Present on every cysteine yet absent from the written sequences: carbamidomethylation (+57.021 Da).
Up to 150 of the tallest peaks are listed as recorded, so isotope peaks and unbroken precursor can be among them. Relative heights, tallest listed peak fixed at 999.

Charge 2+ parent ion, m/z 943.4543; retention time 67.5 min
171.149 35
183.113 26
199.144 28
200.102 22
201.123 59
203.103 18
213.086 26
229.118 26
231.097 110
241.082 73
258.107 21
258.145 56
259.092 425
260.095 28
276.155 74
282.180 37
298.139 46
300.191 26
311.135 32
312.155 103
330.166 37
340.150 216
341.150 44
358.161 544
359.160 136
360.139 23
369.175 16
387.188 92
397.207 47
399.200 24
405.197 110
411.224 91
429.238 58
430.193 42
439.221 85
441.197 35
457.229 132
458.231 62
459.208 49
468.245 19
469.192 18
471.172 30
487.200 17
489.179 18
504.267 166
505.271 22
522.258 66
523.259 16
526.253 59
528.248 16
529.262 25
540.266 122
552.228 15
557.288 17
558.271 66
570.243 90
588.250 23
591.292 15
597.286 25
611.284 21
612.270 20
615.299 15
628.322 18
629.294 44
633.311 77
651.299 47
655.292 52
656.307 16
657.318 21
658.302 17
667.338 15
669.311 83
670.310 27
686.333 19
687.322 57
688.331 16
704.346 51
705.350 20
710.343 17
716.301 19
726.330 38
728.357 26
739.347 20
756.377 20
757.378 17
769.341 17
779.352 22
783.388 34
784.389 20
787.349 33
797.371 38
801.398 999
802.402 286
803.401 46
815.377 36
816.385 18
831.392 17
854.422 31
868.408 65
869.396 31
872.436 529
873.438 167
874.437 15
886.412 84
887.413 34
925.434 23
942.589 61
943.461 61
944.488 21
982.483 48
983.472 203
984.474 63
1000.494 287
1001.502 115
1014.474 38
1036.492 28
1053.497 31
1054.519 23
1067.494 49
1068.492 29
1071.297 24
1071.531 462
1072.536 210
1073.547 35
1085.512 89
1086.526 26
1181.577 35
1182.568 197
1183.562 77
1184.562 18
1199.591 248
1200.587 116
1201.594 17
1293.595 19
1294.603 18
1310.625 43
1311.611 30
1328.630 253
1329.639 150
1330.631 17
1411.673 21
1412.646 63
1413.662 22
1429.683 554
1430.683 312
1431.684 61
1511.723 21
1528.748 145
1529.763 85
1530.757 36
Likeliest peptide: EEVVTEQAQAPAEVEEK
Confidence in the match: 99%
Calculated monoisotopic mass: 1884.8953 Da; Error: -0.6 ppm; Cleavages seen: 14 of 16; Protein: Translation initiation factor IF-2 (infB, O67825)
Peak identities:
276.155  y2
405.197  y3
504.267  y4
633.311  y5
704.346  y6
801.398  y7
872.436  y8
1000.494  y9
1071.531  y10
1199.591  y11
1328.630  y12
1429.683  y13
1528.748  y14
259.092  b2
358.161  b3
457.229  b4
558.271  b5
687.322  b6
815.377  b7
886.412  b8
1014.474  b9
1085.512  b10
1182.568  b11
258.145  y2-H2O
387.188  y3-H2O
615.299  y5-H2O
686.333  y6-H2O
783.388  y7-H2O
854.422  y8-H2O
982.483  y9-H2O
983.472  y9-NH3
1181.577  y11-H2O
591.292  y11-H2O++
1310.625  y12-H2O
1311.611  y12-NH3
656.307  y12-NH3++
1411.673  y13-H2O
1412.646  y13-NH3
1511.723  y14-NH3
241.082  b2-H2O
340.150  b3-H2O
439.221  b4-H2O
540.266  b5-H2O
669.311  b6-H2O
797.371  b7-H2O
868.408  b8-H2O
869.396  b8-NH3
1067.494  b10-H2O
231.097  a2
330.166  a3
943.461  precursor++
171.149  internal-VV-CO
183.113  internal-VT-H2O
199.144  internal-VV
200.102  internal-QA
201.123  internal-VT
229.118  internal-EV
258.107  internal-EQ
282.180  internal-VVT-H2O
298.139  internal-PAE
300.191  internal-VVT
369.175  internal-APAE
397.207  internal-PAEV
399.200  internal-QAQA
430.193  internal-TEQA
487.200  internal-EVEE
526.253  internal-PAEVE
655.292  internal-PAEVEE
260.095  b2 isotope
341.150  b3-H2O isotope
359.160  b3 isotope
458.231  b4 isotope
505.271  y4 isotope
670.310  b6-H2O isotope
688.331  b6 isotope
705.350  y6 isotope
784.389  y7-H2O isotope
802.402  y7 isotope
803.401  y7 2nd isotope
816.385  b7 isotope
873.438  y8 isotope
874.437  y8 2nd isotope
887.413  b8 isotope
984.474  y9-NH3 isotope
1001.502  y9 isotope
1068.492  b10-H2O isotope
1072.536  y10 isotope
1073.547  y10 2nd isotope
1183.562  b11 isotope
1184.562  b11 2nd isotope
1200.587  y11 isotope
1201.594  y11 2nd isotope
1329.639  y12 isotope
1330.631  y12 2nd isotope
1430.683  y13 isotope
1431.684  y13 2nd isotope
1529.763  y14 isotope
1530.757  y14 2nd isotope

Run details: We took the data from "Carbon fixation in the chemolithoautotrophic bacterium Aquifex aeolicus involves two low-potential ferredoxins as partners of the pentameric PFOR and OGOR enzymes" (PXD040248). The sample analysed here came from Aquifex aeolicus. Sample details: strain: VF5; material: cells; medium: SME mineral medium with thiosulfate under H2/CO2; time: late exponential phase; extract: total protein extract (5% SDS), S-Trap digestion. Digestion enzyme: trypsin. Instrument: Q Exactive, HCD.